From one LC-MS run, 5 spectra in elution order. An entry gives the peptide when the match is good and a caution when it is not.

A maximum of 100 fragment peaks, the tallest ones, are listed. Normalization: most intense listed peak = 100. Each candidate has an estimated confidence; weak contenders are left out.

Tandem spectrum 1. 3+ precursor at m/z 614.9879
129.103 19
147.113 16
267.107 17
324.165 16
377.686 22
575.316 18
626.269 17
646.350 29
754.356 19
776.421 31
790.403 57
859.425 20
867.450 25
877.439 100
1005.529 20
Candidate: KTMGHAGAIVSGSAGTAQAK
Conf.: fairly confident
Matched intensity: 72%; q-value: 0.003; Order not fixed by the main ion series: K1-A8, G12-S13, G15-A19
Marked peaks:
129.10,y1-H2O
147.11,y1
377.69,b8 2+
575.32,y6
646.35,y7
790.40,y9
859.43,y10-H2O
867.45,b9
877.44,y10

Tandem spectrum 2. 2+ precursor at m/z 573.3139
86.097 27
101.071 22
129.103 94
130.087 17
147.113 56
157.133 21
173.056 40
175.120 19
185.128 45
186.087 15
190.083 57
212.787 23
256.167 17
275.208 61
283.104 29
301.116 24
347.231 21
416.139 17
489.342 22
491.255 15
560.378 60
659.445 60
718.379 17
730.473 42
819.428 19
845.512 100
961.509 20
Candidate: N(+0.98)GQDAVATLKK
Conf.: confident
Matched intensity: 69%; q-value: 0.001; Source protein: 30S ribosomal protein S7 (rpsG, A0ACD4B4C4); Order not fixed by the main ion series: N1-G2, T8-L9
Marked peaks:
86.10,imm L/I
101.07,imm Q
129.10,y1-H2O
130.09,y1-NH3
147.11,y1
173.06,b2
186.09,internal GQ
275.21,y2
283.10,b3-H2O
301.12,b3
416.14,b4
489.34,y4
491.26,b10-H2O 2+
560.38,y5
659.45,y6
845.51,y8

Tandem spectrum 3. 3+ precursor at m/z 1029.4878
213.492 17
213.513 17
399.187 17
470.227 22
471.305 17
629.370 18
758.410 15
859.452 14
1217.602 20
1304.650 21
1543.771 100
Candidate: LSETQNDQSAPTAEAPAASAESATESAPARK
Conf.: tentative
Marked peaks:
399.19,internal PTAE
471.31,y4
629.37,y6
758.41,y7
859.45,y8
1217.60,y12
1304.65,y13
1543.77,y16

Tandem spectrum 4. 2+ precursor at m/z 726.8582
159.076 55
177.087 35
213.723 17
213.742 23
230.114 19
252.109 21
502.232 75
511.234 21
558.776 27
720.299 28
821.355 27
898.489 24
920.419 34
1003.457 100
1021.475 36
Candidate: NHPNAGETVTLAASA
Conf.: fairly confident
Matched intensity: 88%; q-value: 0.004; Source protein: Sn-glycerol-3-phosphate ABC transporter ATP-binding protein UgpC (ugpC, A0ACD4B422); Order not fixed by the main ion series: N1-H2, P3-E7, L11-A13, S14-A15
Marked peaks:
159.08,y2-H2O
177.09,y2
230.11,y3-H2O
252.11,b2
502.23,b10-H2O 2+
511.23,b10 2+
558.78,b11-H2O 2+
720.30,b7
821.36,b8
920.42,b9
1003.46,b10-H2O
1021.48,b10

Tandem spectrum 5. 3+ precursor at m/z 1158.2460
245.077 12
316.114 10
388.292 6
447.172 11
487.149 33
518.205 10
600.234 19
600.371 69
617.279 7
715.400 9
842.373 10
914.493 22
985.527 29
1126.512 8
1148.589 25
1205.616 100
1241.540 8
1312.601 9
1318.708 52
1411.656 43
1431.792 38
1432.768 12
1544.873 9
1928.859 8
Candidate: C(+39.99)VEDLKNGQVDAVTTDEAILIGYAAQDPDKLK
Conf.: leaning
Marked peaks:
245.08,internal ED
316.11,internal DEA
388.29,y3
447.17,internal TTDE
487.15,b4
600.23,b5
600.37,y5
715.40,y6
842.37,b7
914.49,y8
985.53,y9
1126.51,b10
1148.59,y10
1205.62,y11
1241.54,b11
1318.71,y12
1411.66,b13
1431.79,y13
1544.87,y14
1928.86,b18

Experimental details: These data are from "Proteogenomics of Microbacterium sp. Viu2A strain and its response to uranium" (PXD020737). Sample source (organism): Microbacterium sp. Sample conditions: strain: Viu2A. The sample was digested using trypsin. These spectra were measured on Q Exactive HF.